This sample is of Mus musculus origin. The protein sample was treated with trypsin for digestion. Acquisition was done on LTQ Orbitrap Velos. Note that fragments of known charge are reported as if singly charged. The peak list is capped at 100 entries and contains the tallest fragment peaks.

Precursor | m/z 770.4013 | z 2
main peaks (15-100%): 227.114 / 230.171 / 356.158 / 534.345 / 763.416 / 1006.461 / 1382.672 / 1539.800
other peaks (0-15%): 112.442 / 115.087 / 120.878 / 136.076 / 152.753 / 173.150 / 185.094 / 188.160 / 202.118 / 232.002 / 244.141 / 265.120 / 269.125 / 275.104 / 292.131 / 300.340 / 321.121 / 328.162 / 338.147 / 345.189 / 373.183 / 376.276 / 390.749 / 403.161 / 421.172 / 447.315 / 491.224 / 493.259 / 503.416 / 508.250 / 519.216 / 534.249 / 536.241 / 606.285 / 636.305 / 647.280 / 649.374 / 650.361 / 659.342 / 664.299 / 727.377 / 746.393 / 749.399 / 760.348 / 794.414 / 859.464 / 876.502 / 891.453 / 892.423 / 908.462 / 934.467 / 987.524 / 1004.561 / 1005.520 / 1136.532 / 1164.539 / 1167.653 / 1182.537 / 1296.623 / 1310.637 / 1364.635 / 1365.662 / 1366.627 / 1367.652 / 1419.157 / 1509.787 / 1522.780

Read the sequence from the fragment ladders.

Converting the precursor at m/z 770.4013 (2+) to neutral mass gives 1538.788 Da.

Stepping through the y ions from the C-terminus, beginning from water plus a proton (19.018):
y1 376.276: +357.258 = K(+229.16)
y2 447.315: +71.039 = A
y3 534.345: +87.030 = S
y4 649.374: +115.029 = D
y5 763.416: +114.042 = N
y6 876.502: +113.086 = L/I
y7 1004.561: +128.059 = Q
Remainder from the last y ion to MH+: 535.23 = residues not identified by this step

b ladder, read from the N-terminal end, beginning with a proton (1.007):
b2 244.141: +243.134 = maybe R + S; order not shown
b3 373.183: +129.042 = E
b4 536.241: +163.058 = Y
b5 664.299: +128.058 = Q
b? 1006.461: +342.162 = maybe R + W; order not shown
b? 1164.539: +158.078 = maybe A + S, or G + T; order not shown
Step from the final b ion to the whole peptide (MH+ - H2O): 357.25 = K(+229.16)

Result: [243.134]EYQLNDSAK(tmt), incomplete where a mass is shown. I and L are not distinguished.

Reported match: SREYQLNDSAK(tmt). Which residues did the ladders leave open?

243.134: SR, 243.133 by calculation
Its calculated mass is 1538.789 Da, and the precursor gives 1538.788.

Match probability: 99%
Annotation:
376.276  y1+ +K(tmt)
447.315  y2+ +A
534.345  y3+ +S
649.374  y4+ +D
763.416  y5+ +N
876.502  y6+ +L
1004.561  y7+ +Q
244.141  b2+ +SR
373.183  b3+ +E
536.241  b4+ +Y
664.299  b5+ +Q
1006.461  b8+ +LND
1164.539  b10+ +SA
746.393  y5-NH3+
859.464  y6-NH3+
987.524  y7-NH3+
227.114  b2-NH3+
356.158  b3-NH3+
519.216  b4-NH3+
647.280  b5-NH3+
345.189  a3+
508.250  a4+
1136.532  a10+
1539.800  prec+
292.131  YQ internal
403.161  EYQ-H2O internal
421.172  EYQ internal
136.076  imm(Y)
230.171  whole tag